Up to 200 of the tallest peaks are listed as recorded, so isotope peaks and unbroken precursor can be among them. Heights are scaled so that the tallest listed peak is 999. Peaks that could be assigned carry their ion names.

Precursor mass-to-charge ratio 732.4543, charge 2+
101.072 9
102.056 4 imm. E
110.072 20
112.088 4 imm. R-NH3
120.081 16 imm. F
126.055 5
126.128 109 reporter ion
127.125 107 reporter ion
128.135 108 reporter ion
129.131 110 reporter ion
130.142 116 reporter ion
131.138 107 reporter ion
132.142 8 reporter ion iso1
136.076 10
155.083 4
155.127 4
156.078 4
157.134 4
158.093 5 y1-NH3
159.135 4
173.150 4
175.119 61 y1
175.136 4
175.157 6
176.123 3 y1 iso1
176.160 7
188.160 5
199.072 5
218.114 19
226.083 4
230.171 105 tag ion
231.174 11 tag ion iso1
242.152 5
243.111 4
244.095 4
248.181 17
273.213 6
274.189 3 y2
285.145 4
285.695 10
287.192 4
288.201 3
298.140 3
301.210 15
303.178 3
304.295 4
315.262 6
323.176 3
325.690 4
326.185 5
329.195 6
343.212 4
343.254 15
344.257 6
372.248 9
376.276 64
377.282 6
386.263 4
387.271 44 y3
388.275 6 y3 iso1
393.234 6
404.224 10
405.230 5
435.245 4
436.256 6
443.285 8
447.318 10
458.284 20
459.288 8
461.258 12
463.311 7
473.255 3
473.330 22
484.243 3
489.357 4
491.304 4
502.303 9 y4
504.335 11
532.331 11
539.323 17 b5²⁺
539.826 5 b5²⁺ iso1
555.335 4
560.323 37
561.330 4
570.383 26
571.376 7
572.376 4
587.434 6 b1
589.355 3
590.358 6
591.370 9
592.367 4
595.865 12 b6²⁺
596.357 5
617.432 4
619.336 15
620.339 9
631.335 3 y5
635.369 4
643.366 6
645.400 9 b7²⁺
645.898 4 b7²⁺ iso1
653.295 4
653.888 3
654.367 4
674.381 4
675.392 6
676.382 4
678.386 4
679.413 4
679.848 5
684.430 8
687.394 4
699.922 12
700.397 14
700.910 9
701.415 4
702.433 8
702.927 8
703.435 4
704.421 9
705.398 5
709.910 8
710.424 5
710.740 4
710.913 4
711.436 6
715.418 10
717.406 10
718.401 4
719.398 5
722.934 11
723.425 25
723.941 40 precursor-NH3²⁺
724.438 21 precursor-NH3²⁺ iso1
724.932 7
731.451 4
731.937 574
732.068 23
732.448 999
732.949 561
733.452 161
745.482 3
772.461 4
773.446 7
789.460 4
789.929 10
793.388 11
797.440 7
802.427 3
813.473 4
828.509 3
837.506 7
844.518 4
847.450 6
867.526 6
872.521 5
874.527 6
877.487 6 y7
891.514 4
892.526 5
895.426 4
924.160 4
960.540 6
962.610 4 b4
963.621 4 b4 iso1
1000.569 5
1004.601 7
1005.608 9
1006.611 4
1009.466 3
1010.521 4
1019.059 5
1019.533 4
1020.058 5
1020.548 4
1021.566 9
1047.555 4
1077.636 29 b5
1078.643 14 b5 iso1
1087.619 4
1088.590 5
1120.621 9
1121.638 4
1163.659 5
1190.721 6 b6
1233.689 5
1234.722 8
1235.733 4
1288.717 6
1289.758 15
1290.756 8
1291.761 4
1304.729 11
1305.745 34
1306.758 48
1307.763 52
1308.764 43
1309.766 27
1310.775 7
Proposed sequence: (+229.16)-K(+229.16)VFEDIVR, probability 98%
Molecular formula: C62[13C]8H116N14[15N]2O17 | Precursor mass error: +1.8 ppm | Backbone bonds with an ion: 6 of 7 | Organism: Rattus norvegicus | Order not shown by the fragments: V2-F3
Apparently also in the isolation window: (+229.16)-AAAFEQLQK(+229.16) (2+, m/z 732.44): 372.248 b2; 376.276 y1; 443.285 b3; 504.335 y2; 719.398 b5; 745.482 y4; 847.450 b6; 874.527 y5; 960.540 b7; 1088.590 b8; 1163.659 y8

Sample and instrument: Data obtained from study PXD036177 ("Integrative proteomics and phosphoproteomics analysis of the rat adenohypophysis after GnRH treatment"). The sample material stems from Rattus norvegicus. The sample: material: adenohypophysis; multiplexed conditions: negative control and GnRH (gonadorelin) treated. enzyme=trypsin. Precursors were fragmented using HCD; instrument: Q Exactive HF.